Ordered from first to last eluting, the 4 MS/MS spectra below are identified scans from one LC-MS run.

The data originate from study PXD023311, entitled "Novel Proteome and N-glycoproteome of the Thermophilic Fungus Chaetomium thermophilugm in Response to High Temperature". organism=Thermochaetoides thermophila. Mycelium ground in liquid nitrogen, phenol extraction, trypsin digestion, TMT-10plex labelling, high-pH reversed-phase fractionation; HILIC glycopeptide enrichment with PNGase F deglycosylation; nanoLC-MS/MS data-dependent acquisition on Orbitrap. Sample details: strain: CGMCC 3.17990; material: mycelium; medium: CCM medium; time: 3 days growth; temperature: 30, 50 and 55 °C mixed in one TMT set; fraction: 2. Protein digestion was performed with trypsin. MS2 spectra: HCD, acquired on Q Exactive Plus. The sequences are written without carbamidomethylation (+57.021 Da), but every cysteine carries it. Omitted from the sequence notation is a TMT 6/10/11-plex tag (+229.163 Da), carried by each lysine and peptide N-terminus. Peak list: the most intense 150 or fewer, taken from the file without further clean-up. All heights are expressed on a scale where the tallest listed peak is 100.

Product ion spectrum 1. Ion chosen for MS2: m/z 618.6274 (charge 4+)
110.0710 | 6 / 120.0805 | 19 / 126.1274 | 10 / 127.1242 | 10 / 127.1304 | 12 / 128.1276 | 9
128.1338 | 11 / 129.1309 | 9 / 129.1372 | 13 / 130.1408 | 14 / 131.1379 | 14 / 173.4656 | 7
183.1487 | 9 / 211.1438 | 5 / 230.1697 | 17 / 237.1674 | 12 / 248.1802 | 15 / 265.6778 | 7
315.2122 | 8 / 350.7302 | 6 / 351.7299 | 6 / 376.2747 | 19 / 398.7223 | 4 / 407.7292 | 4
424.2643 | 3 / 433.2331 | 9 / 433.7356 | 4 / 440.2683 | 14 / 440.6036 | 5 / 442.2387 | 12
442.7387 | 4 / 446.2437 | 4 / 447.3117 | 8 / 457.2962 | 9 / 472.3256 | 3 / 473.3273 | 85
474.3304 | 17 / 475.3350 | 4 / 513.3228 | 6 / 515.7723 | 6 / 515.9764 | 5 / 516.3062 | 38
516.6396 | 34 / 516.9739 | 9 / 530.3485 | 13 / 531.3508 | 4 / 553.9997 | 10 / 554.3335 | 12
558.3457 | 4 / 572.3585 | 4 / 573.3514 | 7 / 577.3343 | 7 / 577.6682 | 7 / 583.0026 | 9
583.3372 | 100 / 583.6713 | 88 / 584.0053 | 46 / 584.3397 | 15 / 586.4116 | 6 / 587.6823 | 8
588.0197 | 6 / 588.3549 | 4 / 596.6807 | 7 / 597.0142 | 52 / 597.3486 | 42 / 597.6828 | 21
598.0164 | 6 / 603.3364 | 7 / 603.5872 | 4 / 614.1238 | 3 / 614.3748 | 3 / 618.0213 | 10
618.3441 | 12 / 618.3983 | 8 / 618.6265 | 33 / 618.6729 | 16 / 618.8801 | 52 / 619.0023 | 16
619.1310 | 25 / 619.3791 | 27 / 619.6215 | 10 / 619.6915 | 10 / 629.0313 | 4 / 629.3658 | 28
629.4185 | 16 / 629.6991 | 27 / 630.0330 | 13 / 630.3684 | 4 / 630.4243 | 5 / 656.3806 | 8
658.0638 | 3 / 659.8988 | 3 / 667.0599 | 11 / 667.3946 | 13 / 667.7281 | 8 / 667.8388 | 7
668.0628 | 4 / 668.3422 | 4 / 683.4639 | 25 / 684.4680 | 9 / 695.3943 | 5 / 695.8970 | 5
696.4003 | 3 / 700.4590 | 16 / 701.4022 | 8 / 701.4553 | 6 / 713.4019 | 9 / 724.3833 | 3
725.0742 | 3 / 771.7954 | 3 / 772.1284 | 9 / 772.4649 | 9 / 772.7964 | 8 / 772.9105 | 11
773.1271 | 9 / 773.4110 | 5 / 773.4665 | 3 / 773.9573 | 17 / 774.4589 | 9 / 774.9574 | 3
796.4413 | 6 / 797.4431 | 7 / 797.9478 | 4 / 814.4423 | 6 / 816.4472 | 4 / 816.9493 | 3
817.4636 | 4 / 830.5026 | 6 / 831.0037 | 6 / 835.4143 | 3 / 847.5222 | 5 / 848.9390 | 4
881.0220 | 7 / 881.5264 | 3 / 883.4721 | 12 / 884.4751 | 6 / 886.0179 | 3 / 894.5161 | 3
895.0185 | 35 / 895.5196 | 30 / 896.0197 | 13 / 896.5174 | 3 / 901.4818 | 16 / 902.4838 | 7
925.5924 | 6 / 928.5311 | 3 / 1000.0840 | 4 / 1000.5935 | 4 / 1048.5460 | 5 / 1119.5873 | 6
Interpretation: KDSGKDIDLEPLPK (prob. 99%)
Matched intensity: 54%
Order taken from the database: S3-D6, I7-D8
Assignments: 376.2747 y1; 473.3273 y2; 237.1674 y2++; 586.4116 y3; 683.4639 y4; 925.5924 y6; 629.0313 y13+++; 351.7299 b2++; 659.8988 b6++; 440.2683 b6+++; 773.9573 b8++; 516.3062 b8+++; 830.5026 b9++; 553.9997 b9+++; 895.0185 b10++; 597.0142 b10+++; 629.3658 b11+++; 1000.0840 b12++; 667.0599 b12+++; 886.0179 b10-H2O++; 614.1238 p-H2O++++; 614.3748 p-NH3++++; 618.6265 p++++; 183.1487 internal PL-CO; 211.1438 internal PL; 701.4022 internal KDID; 230.1697 whole tag; 126.1274 reporter ion; 127.1242 reporter ion; 127.1304 reporter ion; 128.1276 reporter ion; 128.1338 reporter ion; 129.1309 reporter ion; 129.1372 reporter ion; 130.1408 reporter ion; 131.1379 reporter ion; 440.6036 b6+++ 13C; 474.3304 y2 13C; 475.3350 y2 13C2; 516.6396 b8+++ 13C; 516.9739 b8+++ 13C2; 554.3335 b9+++ 13C; 597.3486 b10+++ 13C; 597.6828 b10+++ 13C2; 598.0164 b10+++ 13C3; 618.8801 p++++ 13C; 619.1310 p++++ 13C2; 619.3791 p++++ 13C3; 629.6991 b11+++ 13C; 630.0330 b11+++ 13C2; 630.3684 b11+++ 13C3; 667.3946 b12+++ 13C; 667.7281 b12+++ 13C2; 668.0628 b12+++ 13C3; 684.4680 y4 13C; 774.4589 b8++ 13C; 774.9574 b8++ 13C2; 831.0037 b9++ 13C; 895.5196 b10++ 13C; 896.0197 b10++ 13C2; 896.5174 b10++ 13C3; 1000.5935 b12++ 13C

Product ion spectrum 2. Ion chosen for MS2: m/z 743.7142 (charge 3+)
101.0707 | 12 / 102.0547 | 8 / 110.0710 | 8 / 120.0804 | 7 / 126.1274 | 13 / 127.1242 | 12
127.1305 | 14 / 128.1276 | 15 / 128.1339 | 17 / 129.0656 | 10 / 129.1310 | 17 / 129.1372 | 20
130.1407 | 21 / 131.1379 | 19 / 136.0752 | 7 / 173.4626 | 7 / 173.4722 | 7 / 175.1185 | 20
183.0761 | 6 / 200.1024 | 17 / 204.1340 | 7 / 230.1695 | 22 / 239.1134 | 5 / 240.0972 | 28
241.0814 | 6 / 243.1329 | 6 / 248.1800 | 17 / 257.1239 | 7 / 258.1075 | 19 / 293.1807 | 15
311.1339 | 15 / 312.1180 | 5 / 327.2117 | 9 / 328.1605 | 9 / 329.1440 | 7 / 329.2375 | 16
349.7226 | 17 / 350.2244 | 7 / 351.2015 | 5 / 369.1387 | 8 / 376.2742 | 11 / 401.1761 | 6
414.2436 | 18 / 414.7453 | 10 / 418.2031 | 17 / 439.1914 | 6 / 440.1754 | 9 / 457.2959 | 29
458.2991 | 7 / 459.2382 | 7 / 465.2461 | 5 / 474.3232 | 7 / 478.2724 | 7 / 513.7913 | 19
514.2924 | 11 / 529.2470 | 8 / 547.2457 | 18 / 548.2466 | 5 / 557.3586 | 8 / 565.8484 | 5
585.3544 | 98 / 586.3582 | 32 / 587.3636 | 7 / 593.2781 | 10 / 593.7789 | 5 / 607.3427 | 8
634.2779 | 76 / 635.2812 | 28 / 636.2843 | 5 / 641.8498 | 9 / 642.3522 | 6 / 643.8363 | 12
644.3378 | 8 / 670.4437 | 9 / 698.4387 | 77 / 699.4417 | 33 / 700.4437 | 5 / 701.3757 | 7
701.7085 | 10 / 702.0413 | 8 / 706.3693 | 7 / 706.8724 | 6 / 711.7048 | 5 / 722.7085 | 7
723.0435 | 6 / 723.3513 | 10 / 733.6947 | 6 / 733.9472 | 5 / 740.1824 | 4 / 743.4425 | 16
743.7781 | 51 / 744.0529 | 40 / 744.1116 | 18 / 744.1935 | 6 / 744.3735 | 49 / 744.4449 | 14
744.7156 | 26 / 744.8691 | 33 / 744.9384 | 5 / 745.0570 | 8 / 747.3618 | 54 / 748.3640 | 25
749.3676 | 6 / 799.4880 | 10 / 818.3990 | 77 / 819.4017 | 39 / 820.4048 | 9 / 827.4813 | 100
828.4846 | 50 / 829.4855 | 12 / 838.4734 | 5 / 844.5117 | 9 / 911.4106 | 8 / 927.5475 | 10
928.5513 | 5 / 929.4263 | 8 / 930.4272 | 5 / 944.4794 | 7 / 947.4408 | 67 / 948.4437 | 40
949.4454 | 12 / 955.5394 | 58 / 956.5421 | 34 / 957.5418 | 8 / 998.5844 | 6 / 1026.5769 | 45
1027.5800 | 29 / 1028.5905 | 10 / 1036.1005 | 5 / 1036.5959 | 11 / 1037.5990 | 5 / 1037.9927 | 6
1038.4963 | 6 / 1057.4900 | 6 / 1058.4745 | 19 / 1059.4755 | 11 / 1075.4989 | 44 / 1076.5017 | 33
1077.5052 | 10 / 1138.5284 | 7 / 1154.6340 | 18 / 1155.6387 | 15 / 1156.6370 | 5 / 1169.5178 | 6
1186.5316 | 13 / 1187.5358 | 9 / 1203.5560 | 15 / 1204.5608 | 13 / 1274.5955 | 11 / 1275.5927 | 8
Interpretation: VQQLEQAQQEALSENER (prob. 99%)
Matched intensity: 71%
Order taken from the database: N15-E16
Assignments: 175.1185 y1; 418.2031 y3; 547.2457 y4; 634.2779 y5; 747.3618 y6; 818.3990 y7; 947.4408 y8; 1075.4989 y9; 1203.5560 y10; 1274.5955 y11; 329.2375 b1; 457.2959 b2; 585.3544 b3; 698.4387 b4; 827.4813 b5; 955.5394 b6; 1026.5769 b7; 1154.6340 b8; 401.1761 y3-NH3; 929.4263 y8-H2O; 1057.4900 y9-H2O; 1058.4745 y9-NH3; 529.2470 y9-H2O++; 1186.5316 y10-NH3; 593.2781 y10-H2O++; 557.3586 a3; 670.4437 a4; 799.4880 a5; 927.5475 a6; 998.5844 a7; 200.1024 internal QA; 240.0972 internal EQ-H2O; 243.1329 internal LE; 257.1239 internal QQ; 258.1075 internal EQ; 311.1339 internal EQA-H2O; 328.1605 internal QAQ; 329.1440 internal EQA; 101.0707 Q immonium; 102.0547 E immonium; 230.1695 whole tag; 126.1274 reporter ion; 127.1242 reporter ion; 127.1305 reporter ion; 128.1276 reporter ion; 128.1339 reporter ion; 129.1310 reporter ion; 129.1372 reporter ion; 130.1407 reporter ion; 131.1379 reporter ion; 458.2991 b2 13C; 548.2466 y4 13C; 586.3582 b3 13C; 587.3636 b3 13C2; 593.7789 y10-H2O++ 13C; 635.2812 y5 13C; 636.2843 y5 13C2; 699.4417 b4 13C; 700.4437 b4 13C2; 748.3640 y6 13C; 749.3676 y6 13C2; 819.4017 y7 13C; 820.4048 y7 13C2; 828.4846 b5 13C; 829.4855 b5 13C2; 928.5513 a6 13C; 930.4272 y8-H2O 13C; 948.4437 y8 13C; 949.4454 y8 13C2; 956.5421 b6 13C; 957.5418 b6 13C2; 1027.5800 b7 13C; 1028.5905 b7 13C2; 1059.4755 y9-NH3 13C; 1076.5017 y9 13C; 1077.5052 y9 13C2; 1155.6387 b8 13C; 1156.6370 b8 13C2; 1187.5358 y10-NH3 13C; 1204.5608 y10 13C; 1275.5927 y11 13C

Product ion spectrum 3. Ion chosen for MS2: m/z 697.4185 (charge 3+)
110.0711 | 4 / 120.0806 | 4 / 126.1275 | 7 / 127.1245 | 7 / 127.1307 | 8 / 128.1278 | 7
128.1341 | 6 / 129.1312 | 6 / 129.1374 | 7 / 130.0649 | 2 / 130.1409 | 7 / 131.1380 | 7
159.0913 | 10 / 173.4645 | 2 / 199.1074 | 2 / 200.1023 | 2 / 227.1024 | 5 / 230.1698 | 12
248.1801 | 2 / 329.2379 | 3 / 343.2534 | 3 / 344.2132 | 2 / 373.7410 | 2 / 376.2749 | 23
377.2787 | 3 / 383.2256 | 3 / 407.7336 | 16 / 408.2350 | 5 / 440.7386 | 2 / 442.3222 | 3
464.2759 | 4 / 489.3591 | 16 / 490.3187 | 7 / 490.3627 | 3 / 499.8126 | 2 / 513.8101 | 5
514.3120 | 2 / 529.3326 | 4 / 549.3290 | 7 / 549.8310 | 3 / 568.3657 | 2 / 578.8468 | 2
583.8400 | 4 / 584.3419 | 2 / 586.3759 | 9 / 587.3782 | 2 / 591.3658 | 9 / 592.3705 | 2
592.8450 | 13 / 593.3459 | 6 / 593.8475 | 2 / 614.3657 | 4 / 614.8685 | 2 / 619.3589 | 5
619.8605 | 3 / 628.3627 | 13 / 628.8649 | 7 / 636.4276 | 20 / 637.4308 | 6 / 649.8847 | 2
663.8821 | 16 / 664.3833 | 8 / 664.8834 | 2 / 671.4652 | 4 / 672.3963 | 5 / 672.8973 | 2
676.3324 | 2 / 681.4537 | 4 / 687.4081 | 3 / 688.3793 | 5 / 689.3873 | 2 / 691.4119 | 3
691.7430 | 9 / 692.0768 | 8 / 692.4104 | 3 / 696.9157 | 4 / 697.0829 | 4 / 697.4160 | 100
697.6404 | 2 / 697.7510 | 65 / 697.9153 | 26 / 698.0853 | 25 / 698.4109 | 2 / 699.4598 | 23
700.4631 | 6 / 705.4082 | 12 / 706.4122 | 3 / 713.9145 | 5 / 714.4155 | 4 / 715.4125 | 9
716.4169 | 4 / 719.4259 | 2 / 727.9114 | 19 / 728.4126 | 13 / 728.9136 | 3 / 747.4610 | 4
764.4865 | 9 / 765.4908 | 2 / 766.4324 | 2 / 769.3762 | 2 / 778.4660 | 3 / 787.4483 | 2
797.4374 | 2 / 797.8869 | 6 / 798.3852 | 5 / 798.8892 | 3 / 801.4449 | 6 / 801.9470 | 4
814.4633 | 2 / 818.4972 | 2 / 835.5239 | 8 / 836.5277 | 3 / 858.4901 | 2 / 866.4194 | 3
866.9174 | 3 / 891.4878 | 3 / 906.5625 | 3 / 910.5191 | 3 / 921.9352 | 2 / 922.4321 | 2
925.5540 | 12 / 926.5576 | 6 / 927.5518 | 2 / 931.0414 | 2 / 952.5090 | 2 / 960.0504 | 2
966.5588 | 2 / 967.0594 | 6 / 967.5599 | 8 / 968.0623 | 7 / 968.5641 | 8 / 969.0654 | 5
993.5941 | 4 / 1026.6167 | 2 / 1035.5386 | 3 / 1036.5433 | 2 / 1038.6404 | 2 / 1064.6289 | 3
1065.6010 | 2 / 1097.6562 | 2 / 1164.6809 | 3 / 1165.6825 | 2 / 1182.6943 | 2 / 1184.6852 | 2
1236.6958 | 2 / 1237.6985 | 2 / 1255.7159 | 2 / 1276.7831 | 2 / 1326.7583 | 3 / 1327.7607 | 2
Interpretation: AIREDLVASAAQFLK (prob. 98%)
Matched intensity: 64%
Order taken from the database: A1-D5
Assignments: 376.2749 y1; 489.3591 y2; 636.4276 y3; 764.4865 y4; 835.5239 y5; 906.5625 y6; 993.5941 y7; 1064.6289 y8; 1276.7831 y10; 814.4633 b5; 407.7336 b5++; 464.2759 b6++; 1026.6167 b7; 513.8101 b7++; 1097.6562 b8; 549.3290 b8++; 1184.6852 b9; 592.8450 b9++; 1255.7159 b10; 628.3627 b10++; 1326.7583 b11; 663.8821 b11++; 727.9114 b12++; 801.4449 b13++; 747.4610 y4-NH3; 818.4972 y5-NH3; 687.4081 y11-H2O++; 797.4374 b5-NH3; 910.5191 b6-NH3; 583.8400 b9-H2O++; 619.3589 b10-H2O++; 691.4119 p-H2O+++; 691.7430 p-NH3+++; 697.4160 p+++; 200.1023 internal AQ; 120.0806 F immonium; 230.1698 whole tag; 126.1275 reporter ion; 127.1245 reporter ion; 127.1307 reporter ion; 128.1278 reporter ion; 128.1341 reporter ion; 129.1312 reporter ion; 129.1374 reporter ion; 130.1409 reporter ion; 131.1380 reporter ion; 377.2787 y1 13C; 408.2350 b5++ 13C; 490.3627 y2 13C; 514.3120 b7++ 13C; 549.8310 b8++ 13C; 584.3419 b9-H2O++ 13C; 593.3459 b9++ 13C; 593.8475 b9++ 13C2; 619.8605 b10-H2O++ 13C; 628.8649 b10++ 13C; 637.4308 y3 13C; 664.3833 b11++ 13C; 664.8834 b11++ 13C2; 692.0768 p-NH3+++ 13C; 692.4104 p-NH3+++ 13C2; 697.7510 p+++ 13C; 698.0853 p+++ 13C2; 728.4126 b12++ 13C; 728.9136 b12++ 13C2; 765.4908 y4 13C; 801.9470 b13++ 13C; 836.5277 y5 13C; 1327.7607 b11 13C

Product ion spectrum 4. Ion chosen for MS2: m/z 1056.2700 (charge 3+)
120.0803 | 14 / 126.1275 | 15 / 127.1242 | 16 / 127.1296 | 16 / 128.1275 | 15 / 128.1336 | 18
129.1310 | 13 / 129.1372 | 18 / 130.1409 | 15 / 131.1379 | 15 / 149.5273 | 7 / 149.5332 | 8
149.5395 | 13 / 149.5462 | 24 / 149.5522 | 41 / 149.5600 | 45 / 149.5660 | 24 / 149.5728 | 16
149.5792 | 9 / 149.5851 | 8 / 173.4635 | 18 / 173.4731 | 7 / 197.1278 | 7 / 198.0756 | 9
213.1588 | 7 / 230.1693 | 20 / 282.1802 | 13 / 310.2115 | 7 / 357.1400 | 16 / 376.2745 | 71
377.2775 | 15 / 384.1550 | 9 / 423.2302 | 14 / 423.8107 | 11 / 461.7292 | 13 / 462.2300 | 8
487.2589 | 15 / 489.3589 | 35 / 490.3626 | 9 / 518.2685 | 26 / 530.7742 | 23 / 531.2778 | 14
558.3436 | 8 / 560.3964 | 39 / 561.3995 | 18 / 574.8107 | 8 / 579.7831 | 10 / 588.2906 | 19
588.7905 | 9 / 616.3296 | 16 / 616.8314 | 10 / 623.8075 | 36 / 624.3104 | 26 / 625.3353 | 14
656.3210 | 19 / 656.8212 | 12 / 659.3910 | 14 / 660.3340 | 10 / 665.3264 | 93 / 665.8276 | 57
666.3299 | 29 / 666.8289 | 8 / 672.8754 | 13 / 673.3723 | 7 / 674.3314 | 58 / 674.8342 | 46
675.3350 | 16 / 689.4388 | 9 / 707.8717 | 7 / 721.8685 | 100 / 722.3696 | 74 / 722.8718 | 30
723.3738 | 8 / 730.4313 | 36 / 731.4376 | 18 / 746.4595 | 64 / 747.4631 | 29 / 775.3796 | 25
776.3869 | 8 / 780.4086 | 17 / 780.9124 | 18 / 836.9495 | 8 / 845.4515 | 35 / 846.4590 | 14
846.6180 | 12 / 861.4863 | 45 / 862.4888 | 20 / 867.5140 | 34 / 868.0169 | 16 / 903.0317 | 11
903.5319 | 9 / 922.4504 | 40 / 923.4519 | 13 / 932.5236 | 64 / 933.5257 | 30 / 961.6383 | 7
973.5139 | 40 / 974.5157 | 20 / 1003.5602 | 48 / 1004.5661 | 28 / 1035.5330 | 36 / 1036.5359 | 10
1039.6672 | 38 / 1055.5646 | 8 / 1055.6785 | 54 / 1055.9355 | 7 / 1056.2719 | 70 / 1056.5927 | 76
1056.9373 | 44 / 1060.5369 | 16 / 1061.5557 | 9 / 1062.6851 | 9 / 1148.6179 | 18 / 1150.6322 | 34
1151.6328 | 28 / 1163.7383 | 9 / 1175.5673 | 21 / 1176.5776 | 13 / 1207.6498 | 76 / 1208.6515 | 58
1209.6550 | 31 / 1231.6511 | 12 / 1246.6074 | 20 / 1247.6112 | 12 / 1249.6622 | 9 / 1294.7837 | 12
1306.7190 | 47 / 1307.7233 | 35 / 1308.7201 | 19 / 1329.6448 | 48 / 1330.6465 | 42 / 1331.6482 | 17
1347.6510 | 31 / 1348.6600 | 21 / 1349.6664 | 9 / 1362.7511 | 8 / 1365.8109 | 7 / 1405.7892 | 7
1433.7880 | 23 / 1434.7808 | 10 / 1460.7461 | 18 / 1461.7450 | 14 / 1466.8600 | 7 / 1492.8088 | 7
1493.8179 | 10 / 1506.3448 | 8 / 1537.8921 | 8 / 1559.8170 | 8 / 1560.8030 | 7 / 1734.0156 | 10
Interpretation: DFGPEFIITLAPVATAMTTDLKK (prob. 98%)
Matched intensity: 21%
Order taken from the database: D1-E5, P12-V13, L21-K22
Assignments: 376.2745 y1; 846.6180 y3; 423.8107 y3++; 961.6383 y4; 1062.6851 y5; 1163.7383 y6; 1294.7837 y7; 1365.8109 y8; 1466.8600 y9; 1537.8921 y10; 1734.0156 y12; 867.5140 y12++; 903.0317 y13++; 775.3796 b5; 922.4504 b6; 1035.5330 b7; 1148.6179 b8; 1249.6622 b9; 1362.7511 b10; 1433.7880 b11; 1231.6511 b9-H2O; 1056.2719 p+++; 120.0803 F immonium; 230.1693 whole tag; 126.1275 reporter ion; 127.1242 reporter ion; 127.1296 reporter ion; 128.1275 reporter ion; 128.1336 reporter ion; 129.1310 reporter ion; 129.1372 reporter ion; 130.1409 reporter ion; 131.1379 reporter ion; 377.2775 y1 13C; 776.3869 b5 13C; 868.0169 y12++ 13C; 903.5319 y13++ 13C; 923.4519 b6 13C; 1036.5359 b7 13C; 1434.7808 b11 13C
Likely also present: IGGTTADQSDATIVLSVVGFAADGEALK [z=3] - 489.3589 y2; 558.3436 b4; 560.3964 y3; 659.3910 b5; 689.4388 y4; 730.4313 b6; 746.4595 y5; 845.4515 b7; 861.4863 y6; 932.5236 y7; 973.5139 b8; 1003.5602 y8; 1060.5369 b9; 1150.6322 y9; 1175.5673 b10; 1207.6498 y10; 1246.6074 b11; 1306.7190 y11; 1347.6510 b12; 1405.7892 y12; 1460.7461 b13; 1492.8088 y13; 1559.8170 b14